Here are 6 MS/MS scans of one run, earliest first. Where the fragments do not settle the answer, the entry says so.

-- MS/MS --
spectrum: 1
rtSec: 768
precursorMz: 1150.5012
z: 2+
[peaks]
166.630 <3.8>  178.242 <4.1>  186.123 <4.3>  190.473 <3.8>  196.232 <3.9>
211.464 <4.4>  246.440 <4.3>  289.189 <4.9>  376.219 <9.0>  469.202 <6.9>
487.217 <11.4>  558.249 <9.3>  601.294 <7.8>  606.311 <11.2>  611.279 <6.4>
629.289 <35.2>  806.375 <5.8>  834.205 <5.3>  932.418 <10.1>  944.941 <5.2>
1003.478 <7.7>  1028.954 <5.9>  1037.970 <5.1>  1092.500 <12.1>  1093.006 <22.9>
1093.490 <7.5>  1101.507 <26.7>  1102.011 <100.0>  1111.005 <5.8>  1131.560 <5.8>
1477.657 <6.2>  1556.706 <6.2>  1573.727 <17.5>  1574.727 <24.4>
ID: KGEGDAAPSEEKAGS(+79.97)AETESAAK
Confidence: 95%
Peak assignments:
186.12: b2
289.19: y3
376.22: y4
469.20: b5-H2O
487.22: b5
558.25: b6
601.29: a7
606.31: y6
611.28: b7-H2O
629.29: b7
806.38: y8
932.42: y10-H3PO4
1003.48: y11-H3PO4
1101.51: parent-H3PO4(2+)
1131.56: y12-H3PO4
1573.73: y16-H3PO4
1574.73: y16-H3PO4 iso1

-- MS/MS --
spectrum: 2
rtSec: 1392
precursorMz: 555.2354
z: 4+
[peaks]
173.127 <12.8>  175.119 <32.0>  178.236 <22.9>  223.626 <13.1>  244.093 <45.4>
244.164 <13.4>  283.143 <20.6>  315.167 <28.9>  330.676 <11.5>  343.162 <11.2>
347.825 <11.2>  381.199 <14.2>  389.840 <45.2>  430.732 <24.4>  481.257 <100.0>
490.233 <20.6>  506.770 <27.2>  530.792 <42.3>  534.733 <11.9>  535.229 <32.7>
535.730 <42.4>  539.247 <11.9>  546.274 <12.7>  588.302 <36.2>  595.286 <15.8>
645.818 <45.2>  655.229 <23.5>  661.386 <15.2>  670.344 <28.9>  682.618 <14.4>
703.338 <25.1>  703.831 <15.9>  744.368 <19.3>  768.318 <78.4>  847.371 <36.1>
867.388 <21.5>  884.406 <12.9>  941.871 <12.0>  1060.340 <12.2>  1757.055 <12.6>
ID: TAKDS(+79.97)DDDDDVTVTVDRDR
Confidence: 65%
Could also be: T(+79.97)AKDSDDDDDVTVTVDRDR (confidence 30%)
Peak assignments for the leading candidate:
175.12: y1
223.63: y3(2+)
315.17: int AKD
330.68: y5(2+)
381.20: y6(2+)
430.73: y7(2+)
481.26: y8(2+)
530.79: y9(2+)
588.30: y10(2+)
645.82: y11(2+)
682.62: y17(3+)
703.34: y12(2+)
744.37: y6-NH3

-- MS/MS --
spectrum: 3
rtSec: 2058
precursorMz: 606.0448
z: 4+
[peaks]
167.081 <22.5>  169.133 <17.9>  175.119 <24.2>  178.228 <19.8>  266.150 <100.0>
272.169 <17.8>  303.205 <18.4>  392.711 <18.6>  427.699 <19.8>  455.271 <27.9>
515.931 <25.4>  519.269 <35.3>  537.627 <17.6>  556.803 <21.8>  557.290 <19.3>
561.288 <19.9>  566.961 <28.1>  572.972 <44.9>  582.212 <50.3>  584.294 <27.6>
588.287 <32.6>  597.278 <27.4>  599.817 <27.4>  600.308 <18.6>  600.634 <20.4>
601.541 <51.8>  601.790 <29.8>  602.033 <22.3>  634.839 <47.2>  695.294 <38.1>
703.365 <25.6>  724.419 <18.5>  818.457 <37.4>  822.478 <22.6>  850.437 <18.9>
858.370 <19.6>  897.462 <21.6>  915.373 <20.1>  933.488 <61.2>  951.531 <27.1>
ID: EGNVRVSRELAGHTGYLSC(+57.02)C(+57.02)R
Confidence: 90%
Peak assignments:
175.12: y1
582.21: y4
601.54: parent-H2O(4+)
601.79: parent-NH3(4+)
634.84: b12(2+)
695.29: y5
703.37: b13(2+)
858.37: y6
915.37: y7

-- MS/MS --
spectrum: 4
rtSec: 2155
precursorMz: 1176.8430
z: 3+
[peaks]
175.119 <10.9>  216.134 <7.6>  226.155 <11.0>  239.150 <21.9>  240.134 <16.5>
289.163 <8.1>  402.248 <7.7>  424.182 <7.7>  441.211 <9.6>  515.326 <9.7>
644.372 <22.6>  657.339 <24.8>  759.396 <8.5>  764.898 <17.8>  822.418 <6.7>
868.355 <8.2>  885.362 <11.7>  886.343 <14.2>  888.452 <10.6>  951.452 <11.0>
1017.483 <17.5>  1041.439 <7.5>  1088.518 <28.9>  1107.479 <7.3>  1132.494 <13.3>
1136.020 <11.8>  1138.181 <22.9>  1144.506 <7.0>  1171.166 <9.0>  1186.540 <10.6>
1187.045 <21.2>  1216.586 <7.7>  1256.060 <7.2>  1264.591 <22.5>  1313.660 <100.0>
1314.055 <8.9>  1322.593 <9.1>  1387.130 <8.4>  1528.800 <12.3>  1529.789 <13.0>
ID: QKSDAEEDGVTGS(+79.97)QDEEDSKPKAEEDEILNR
Confidence: 90%
Could also be: QKSDAEEDGVT(+79.97)GSQDEEDSKPKAEEDEILNR (confidence 5%)
Peak assignments for the leading candidate:
175.12: y1
216.13: int KS
226.16: int KP
239.15: b2-H2O
240.13: b2-NH3
289.16: y2
402.25: y3
441.21: b4-H2O
515.33: y4
644.37: y5
657.34: y11(2+)
759.40: y6
764.90: y13(2+)
822.42: y14(2+)
885.36: b8-H2O
886.34: b8-NH3
888.45: y7
951.45: y16(2+)
1017.48: y8
1041.44: b10-H2O
1088.52: y9
1136.02: y20-H3PO4(2+)
1171.17: parent-NH3(3+)
1186.54: y21-H3PO4(2+)
1187.05: y21-H3PO4(2+) iso1
1264.59: y23-H3PO4(2+)
1313.66: y11
1528.80: y13

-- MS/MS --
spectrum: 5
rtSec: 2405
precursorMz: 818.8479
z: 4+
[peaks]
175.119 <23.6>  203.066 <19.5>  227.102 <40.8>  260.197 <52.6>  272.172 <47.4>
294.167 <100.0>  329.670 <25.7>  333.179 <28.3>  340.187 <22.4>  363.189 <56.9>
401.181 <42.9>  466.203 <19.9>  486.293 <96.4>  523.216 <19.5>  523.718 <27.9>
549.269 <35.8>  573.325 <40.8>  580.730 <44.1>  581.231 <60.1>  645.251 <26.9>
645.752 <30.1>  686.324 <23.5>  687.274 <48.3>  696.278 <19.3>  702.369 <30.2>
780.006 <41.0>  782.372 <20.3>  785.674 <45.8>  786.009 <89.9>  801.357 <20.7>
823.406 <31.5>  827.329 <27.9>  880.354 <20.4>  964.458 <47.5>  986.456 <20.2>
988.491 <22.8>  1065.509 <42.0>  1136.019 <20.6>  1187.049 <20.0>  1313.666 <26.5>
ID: SDAEEDGVTGS(+79.97)QDEEDSKPKAEEDEILNR
Confidence: 30%
Could also be: SDAEEDGVTGSQDEEDS(+79.97)KPKAEEDEILNR (confidence 25%)
Peak assignments for the leading candidate:
175.12: y1
203.07: b2
1136.02: y20-H3PO4(2+)
1313.67: y11

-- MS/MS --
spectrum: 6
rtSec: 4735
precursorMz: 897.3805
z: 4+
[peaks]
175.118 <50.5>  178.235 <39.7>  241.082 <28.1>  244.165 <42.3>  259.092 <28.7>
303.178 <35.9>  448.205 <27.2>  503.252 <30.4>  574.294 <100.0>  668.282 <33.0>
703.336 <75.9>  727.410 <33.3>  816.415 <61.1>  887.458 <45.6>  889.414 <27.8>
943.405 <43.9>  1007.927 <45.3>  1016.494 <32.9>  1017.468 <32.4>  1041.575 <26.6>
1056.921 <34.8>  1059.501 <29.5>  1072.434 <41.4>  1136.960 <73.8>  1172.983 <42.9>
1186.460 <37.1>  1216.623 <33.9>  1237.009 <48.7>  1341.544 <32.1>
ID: S(+79.97)EDGRILSDREEEEEEEEEAEEALEAAEQR
Confidence: 60%
Could also be: SEDGRILS(+79.97)DREEEEEEEEEAEEALEAAEQR (confidence 30%)
Peak assignments for the leading candidate:
175.12: y1
241.08: int EE-H2O
259.09: int EE
303.18: y2
503.25: y4
574.29: y5
703.34: y6
816.42: y7
887.46: y8
943.41: b16-H3PO4(2+)
1007.93: b17-H3PO4(2+)
1016.49: y9
1056.92: b17(2+)
1072.43: b18-H3PO4(2+)
1136.96: b19-H3PO4(2+)
1237.01: b21-H3PO4(2+)

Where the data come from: In terms of species, the sample is from Mus musculus. Sample conditions: strain: C57; material: sensorimotor cortex homogenate; treatment: alpha-synuclein preformed fibrils; time: 3 months post-injection; extract: phosphopeptide enrichment (PolyMAC). The protease here was trypsin. Acquisition details: instrument Orbitrap Fusion Lumos, fragmentation HCD.